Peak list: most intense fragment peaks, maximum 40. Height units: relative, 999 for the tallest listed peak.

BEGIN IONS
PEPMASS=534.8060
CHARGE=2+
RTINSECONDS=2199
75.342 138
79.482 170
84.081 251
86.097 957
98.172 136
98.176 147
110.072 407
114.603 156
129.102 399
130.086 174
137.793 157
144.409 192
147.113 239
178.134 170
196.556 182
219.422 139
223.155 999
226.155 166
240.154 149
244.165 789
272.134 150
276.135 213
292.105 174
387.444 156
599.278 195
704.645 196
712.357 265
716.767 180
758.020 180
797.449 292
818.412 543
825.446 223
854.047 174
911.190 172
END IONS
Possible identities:
#1 DRPTELIPK (confidence 99%)
Calculated monoisotopic mass: 1067.5975 Da; Precursor error: -0.1 ppm; Matched intensity: 44%; Species: Sparus aurata
Matched peaks:
84.081,imm(K-NH3)
86.097,imm(L/I)
129.102,y1-H2O
130.086,y1-NH3
147.113,y1
226.155,y2-H2O
244.165,y2
272.134,b2
599.278,b5
712.357,b6
797.449,a7
825.446,b7

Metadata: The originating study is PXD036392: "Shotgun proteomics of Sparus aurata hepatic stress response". Organism of origin: Sparus aurata. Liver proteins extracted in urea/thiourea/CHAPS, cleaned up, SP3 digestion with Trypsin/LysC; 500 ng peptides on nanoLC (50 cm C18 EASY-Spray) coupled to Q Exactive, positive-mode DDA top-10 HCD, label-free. The protein sample was treated with trypsin for digestion. Spectrometer: Q Exactive.